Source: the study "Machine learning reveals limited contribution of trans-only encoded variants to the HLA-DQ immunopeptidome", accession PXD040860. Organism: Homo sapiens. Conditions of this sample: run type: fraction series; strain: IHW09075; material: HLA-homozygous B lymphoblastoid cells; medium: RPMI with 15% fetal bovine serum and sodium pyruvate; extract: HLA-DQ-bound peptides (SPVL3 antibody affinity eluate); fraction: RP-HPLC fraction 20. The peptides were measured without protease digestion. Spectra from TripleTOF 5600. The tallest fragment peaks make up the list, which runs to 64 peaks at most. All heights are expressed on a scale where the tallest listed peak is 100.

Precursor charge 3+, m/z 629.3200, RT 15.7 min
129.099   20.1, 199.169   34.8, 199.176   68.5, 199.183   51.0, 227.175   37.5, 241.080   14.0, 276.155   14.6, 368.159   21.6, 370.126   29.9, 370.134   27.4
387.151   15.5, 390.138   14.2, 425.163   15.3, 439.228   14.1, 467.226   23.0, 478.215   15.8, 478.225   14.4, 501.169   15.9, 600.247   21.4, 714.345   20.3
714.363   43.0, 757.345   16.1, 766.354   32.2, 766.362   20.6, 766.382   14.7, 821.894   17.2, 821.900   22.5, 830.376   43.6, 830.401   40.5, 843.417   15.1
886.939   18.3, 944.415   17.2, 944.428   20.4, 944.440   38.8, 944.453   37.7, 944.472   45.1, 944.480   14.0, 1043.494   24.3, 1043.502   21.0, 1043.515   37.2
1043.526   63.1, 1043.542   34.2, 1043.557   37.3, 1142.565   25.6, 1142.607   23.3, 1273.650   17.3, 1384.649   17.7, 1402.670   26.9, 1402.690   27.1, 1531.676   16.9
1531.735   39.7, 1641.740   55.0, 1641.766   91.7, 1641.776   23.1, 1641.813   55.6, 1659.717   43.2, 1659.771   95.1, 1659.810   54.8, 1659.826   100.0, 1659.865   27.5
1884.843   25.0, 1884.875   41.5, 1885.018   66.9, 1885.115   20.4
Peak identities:
  276.155 y2 +KE
  478.215 y4 +SD
  714.345 y6 +HV
  944.428 y8 +TE
  1043.502 y9 +V
  1142.565 y10 +V
  1402.670 y12 +EM
  1531.676 y13 +E
  766.354 y13²⁺
  1659.771 y14 +Q
  830.376 y14²⁺
  886.939 y15²⁺ +I
  227.175 b2 +II
  843.417 b7
  1043.542 b9 +VT
  1384.649 y12-H2O
  757.345 y13-H2O²⁺
  1641.740 y14-H2O
  199.183 a2
  368.159 int(TEH)
  387.151 int(QEE)
  390.138 int(EEM)
  467.226 int(VTEH)
Peptide call: IIQEEMVVTEHVSDKE 99%
Modified residues: none; Theoretical neutral mass: 1884.9139 Da; Error: +12.9 ppm; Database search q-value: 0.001; Protein's organism: Homo sapiens; Order taken from the database: E5-M6, H11-V12, S13-D14, K15-E16